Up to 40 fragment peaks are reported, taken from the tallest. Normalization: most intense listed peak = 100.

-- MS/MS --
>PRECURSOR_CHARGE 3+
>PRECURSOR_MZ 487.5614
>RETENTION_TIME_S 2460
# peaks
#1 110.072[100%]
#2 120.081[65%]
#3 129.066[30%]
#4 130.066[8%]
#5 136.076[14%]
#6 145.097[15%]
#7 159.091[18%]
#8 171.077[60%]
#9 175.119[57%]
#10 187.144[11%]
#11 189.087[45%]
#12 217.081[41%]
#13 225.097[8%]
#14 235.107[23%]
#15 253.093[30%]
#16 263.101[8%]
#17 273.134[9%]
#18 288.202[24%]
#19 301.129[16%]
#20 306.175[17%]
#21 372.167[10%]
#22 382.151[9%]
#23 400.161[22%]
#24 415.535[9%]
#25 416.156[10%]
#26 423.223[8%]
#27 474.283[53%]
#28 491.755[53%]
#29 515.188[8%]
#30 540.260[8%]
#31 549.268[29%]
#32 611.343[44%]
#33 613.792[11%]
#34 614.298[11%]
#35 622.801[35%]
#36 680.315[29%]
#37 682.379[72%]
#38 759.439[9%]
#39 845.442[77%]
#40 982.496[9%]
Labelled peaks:
175.12: y1 +R
288.20: y2 +L
474.28: y3 +W
611.34: y4 +H
306.18: y4^2+
682.38: y5 +A
845.44: y6 +Y
423.22: y6^2+
982.50: y7 +H
491.76: y7^2+
549.27: y8^2+ +D
622.80: y9^2+ +F
415.54: y9^3+
680.32: y10^2+ +D
217.08: b2 +TD
540.26: y8-H2O^2+
613.79: y9-H2O^2+
189.09: a2
225.10: internal-DH-CO
235.11: internal-YA
253.09: internal-DH
263.10: internal-DF
273.13: internal-HY-CO
301.13: internal-HY
372.17: internal-HYA
400.16: internal-FDH
416.16: internal-DHY
515.19: internal-DFDH
110.07: immonium H
120.08: immonium F
136.08: immonium Y
159.09: immonium W
614.30: y9-H2O^2+ isotope
Best match: TDFDHYAHWLR
Confidence: 99%
Modifications: none | Calculated mass: 1459.6633 Da | Precursor error: -0.6 ppm | Share of listed intensity explained: 87% | Bond coverage: 10 of 10 | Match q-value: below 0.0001 | Protein: Succinate dehydrogenase cytochrome B subunit (sdhC, Q0RE28) | Protein's organism: Frankia alni | Measured neutral mass: 1459.662 Da

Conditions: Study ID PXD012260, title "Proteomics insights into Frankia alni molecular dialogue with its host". Taxonomy: Frankia alni ACN14a. Experimental condition: strain: ACN14a. The digest was prepared with trypsin. The spectra were recorded on Q Exactive.